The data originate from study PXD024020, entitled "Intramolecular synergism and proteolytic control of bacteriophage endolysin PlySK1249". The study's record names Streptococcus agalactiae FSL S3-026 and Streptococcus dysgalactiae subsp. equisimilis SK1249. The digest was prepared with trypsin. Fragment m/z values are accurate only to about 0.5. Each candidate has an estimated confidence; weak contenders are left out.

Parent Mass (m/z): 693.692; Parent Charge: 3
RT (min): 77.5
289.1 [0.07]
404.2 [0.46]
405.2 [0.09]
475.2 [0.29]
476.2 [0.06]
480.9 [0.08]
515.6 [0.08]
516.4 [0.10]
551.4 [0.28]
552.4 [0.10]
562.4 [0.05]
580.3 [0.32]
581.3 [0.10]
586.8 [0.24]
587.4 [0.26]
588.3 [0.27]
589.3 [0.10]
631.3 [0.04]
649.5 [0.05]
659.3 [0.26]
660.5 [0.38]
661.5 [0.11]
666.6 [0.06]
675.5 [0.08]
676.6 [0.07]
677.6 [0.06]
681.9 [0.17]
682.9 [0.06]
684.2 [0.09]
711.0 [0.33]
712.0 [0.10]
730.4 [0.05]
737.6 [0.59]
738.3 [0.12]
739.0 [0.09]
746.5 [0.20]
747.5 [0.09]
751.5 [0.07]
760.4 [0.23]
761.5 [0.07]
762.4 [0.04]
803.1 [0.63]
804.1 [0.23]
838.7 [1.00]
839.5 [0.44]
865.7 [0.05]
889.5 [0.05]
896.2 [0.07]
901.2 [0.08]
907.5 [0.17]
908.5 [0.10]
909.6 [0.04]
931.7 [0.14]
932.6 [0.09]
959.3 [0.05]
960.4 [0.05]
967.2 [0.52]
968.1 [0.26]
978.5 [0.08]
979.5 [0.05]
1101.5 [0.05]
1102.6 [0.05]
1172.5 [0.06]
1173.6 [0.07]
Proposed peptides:
1. M(ox)LADLAVNDAAAFTALADAAK: probable, 90%
Modifications: oxidation on M1; Elemental formula: C90H147N23O31S; Matched intensity: 68%; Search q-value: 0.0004; Protein: Large ribosomal subunit protein bL20 (rplT, P66110)
Peaks accounted for: y3 289.1, y4 404.2, y4 M+1 405.2, y5 475.2, y5 M+1 476.2, y10-H2O++ 480.9, b10++ 515.6, b11++ 551.4, b12++ 586.8, y6 588.3, y6 M+1 589.3, b6 631.3, y7 659.3, b13++ 660.5, y14++ 675.5, b14++ 711.0, b7 730.4, b15-H2O++ 737.6, b15++ 746.5, y16-H2O++ 751.5, y8 760.4, y8 M+1 761.5, b16++ 803.1, b17++ 838.7, y9-H2O 889.5, y9 907.5, y9 M+1 908.5, b19++ 931.7, b9 959.3, b20++ 967.2, y10 978.5, y10 M+1 979.5, b11 1101.5, b12 1172.5